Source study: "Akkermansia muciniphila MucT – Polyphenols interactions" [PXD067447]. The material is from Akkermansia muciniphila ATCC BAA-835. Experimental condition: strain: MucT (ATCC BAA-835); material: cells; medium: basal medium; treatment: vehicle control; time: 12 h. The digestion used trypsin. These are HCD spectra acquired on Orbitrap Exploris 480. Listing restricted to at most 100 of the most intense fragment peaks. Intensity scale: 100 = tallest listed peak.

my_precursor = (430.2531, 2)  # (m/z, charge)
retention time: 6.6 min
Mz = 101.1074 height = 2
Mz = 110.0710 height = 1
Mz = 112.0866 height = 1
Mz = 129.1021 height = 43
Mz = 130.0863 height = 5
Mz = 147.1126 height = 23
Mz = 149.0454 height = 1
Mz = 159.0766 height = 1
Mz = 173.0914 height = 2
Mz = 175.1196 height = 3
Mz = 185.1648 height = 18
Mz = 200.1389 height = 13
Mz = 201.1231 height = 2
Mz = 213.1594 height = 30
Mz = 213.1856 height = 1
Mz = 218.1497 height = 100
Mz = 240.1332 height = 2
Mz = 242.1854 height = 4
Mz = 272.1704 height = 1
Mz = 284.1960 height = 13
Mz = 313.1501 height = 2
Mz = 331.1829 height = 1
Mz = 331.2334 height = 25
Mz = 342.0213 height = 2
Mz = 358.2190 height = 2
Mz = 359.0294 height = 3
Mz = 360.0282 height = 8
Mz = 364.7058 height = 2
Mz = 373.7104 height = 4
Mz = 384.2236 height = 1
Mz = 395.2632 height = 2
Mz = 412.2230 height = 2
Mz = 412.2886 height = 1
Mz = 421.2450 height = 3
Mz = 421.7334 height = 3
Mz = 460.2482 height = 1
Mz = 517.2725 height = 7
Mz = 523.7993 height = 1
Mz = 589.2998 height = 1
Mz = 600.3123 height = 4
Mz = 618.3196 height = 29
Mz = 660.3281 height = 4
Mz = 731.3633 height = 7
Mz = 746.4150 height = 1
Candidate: LKTGTSPR
Estimated probability: 0.98
PTMs: none
Calculated mass: 858.4923 Da
Precursor mass error: -0.8 ppm
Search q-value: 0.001
Protein's organism: Akkermansia muciniphila
Observed mass: 858.492 Da
Residues whose order the peaks leave open: T5-S6
Peak annotations: y1 +R 175.1196 | y2 +P 272.1704 | y4 +TS 460.2482 | y5 +G 517.2725 | y6 +T 618.3196 | y7 +K 746.4150 | y7²⁺ 373.7104 | b2 +LK 242.1854 | y6-H2O 600.3123 | y7-H2O²⁺ 364.7058 | prec-H2O²⁺ 421.2450 | immonium K 101.1074 | immonium R-NH3 112.0866